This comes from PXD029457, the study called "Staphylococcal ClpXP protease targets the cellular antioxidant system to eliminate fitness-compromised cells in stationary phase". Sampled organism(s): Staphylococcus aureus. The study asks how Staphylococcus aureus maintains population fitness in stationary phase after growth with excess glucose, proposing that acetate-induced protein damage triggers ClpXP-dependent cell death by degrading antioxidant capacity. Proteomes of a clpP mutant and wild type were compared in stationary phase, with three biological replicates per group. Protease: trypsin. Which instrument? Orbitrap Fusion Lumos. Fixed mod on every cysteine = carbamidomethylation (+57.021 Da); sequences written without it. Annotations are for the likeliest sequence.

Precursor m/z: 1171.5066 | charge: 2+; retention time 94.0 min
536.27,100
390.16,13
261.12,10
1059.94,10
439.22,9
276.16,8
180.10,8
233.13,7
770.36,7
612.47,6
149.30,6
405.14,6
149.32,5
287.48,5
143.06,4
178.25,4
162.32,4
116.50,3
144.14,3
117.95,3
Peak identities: 276.16 y2; 439.22 y3; 536.27 y4; 261.12 b2; 233.13 a2; 390.16 internal PYE; 405.14 internal M[+15.9949]QE
Peptide call: IM[+15.9949]QESCNM[+15.9949]LDYFEIPYEK, probability 60%